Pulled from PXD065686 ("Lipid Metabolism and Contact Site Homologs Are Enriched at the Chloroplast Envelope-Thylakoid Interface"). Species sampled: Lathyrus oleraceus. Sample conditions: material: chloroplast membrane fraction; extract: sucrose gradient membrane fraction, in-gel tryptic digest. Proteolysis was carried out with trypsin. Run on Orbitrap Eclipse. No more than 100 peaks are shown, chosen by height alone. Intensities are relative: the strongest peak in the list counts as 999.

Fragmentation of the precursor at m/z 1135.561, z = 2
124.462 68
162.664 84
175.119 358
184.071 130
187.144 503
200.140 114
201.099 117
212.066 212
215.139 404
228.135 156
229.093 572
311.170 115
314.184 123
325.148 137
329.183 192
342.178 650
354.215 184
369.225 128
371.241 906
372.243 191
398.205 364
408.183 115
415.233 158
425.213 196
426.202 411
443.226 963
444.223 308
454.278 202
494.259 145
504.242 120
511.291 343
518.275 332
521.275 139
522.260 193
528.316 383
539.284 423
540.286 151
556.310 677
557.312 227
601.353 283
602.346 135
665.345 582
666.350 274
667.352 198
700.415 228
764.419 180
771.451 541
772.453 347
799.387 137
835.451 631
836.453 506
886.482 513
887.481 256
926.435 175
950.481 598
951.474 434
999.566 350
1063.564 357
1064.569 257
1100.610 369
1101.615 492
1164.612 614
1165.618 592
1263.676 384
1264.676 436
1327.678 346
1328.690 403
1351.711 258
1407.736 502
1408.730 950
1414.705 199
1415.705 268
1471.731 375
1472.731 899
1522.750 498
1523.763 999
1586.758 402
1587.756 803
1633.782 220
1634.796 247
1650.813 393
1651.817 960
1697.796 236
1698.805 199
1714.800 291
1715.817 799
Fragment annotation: 175.119 [y1], 187.144 [a2], 200.140 [int. LN-CO], 201.099 [int. NN-CO], 215.139 [b2], 228.135 [int. LN], 229.093 [int. NN], 311.170 [b3-H2O], 329.183 [b3], 342.178 [int. LNN], 354.215 [y3-NH3], 371.241 [y3], 372.243 [y3 M+1], 415.233 [a4], 425.213 [b4-H2O], 426.202 [b4-NH3], 443.226 [b4], 454.278 [y4-CH4SO], 518.275 [y4], 528.316 [a5], 539.284 [b5-NH3], 540.286 [b5-NH3 M+1], 556.310 [b5], 557.312 [b5 M+1], 665.345 [y5], 666.350 [y5 M+1], 667.352 [y5 M+2], 700.415 [y6-CH4SO], 764.419 [y6], 771.451 [y7-CH4SO], 772.453 [y7-CH4SO M+1], 835.451 [y7], 836.453 [y7 M+1], 886.482 [y8-CH4SO], 887.481 [y8-CH4SO M+1], 950.481 [y8], 999.566 [y9-CH4SO], 1063.564 [y9], 1064.569 [y9 M+1], 1100.610 [y10-CH4SO], 1101.615 [y10-CH4SO M+1], 1164.612 [y10], 1165.618 [y10 M+1], 1263.676 [y11-CH4SO], 1264.676 [y11-CH4SO M+1], 1327.678 [y11], 1328.690 [y11 M+1], 1407.736 [y13-CH4SO], 1414.705 [y12], 1415.705 [y12 M+1], 1471.731 [y13], 1522.750 [y14-CH4SO], 1586.758 [y14], 1587.756 [b15-H2O], 1650.813 [y15-CH4SO], 1697.796 [y15-NH3], 1698.805 [y15-NH3 M+1], 1714.800 [y15]
ID: TLNNIQDGSYTIDAVFM[Oxidation]PVR, 0.99
Formula: C99H156N26O33S | Matched intensity: 71% | Bonds covered: 17 of 19 | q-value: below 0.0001